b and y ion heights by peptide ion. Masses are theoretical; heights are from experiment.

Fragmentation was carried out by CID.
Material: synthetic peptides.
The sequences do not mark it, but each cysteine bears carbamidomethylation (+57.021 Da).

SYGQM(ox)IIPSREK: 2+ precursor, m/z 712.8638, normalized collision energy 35
> 1278.615 400 (b11)
> 1174.625 200 (y10)
> 1149.572 200 (b10)
> 989.545 700 (y8)
> 842.509 1100 (y7)
> 809.386 1300 (b7)
> 729.425 2100 (y6)
> 696.302 800 (b6)
> 669.348 400 (y11^2)
> 639.811 300 (b11^2)
> 616.341 10000 (y5)
> 587.816 900 (y10^2)
> 583.218 500 (b5)
> 559.305 300 (y9^2)
> 519.289 400 (y4)
> 495.276 100 (y8^2)
> 436.183 200 (b4)
> 432.257 100 (y3)
> 251.103 200 (b2)

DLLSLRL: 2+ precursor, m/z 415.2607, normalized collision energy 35
> 698.420 1400 (b6)
> 601.403 10000 (y5)
> 542.318 200 (b5)
> 488.319 7100 (y4)
> 429.234 800 (b4)
> 401.287 1899 (y3)
> 357.747 300 (y6^2)
> 349.713 900 (b6^2)
> 342.202 3799 (b3)
> 301.205 700 (y5^2)
> 288.203 700 (y2)
> 229.118 5898 (b2)
> 132.102 400 (y1)

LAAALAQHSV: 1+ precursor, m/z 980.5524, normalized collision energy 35
> 863.473 7700 (b9)
> 796.431 1500 (y8)
> 776.441 10000 (b8)
> 725.394 1100 (y7)
> 654.357 600 (y6)
> 639.382 1400 (b7)
> 541.273 1300 (y5)
> 511.324 1000 (b6)
> 470.236 900 (y4)
> 440.287 300 (b5)
> 342.177 800 (y3)

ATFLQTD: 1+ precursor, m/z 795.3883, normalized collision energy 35
> 724.351 300 (y6)
> 662.351 10000 (b6)
> 623.304 2400 (y5)
> 561.303 10000 (b5)
> 476.235 1000 (y4)
> 433.245 4700 (b4)
> 363.151 2500 (y3)
> 320.160 1200 (b3)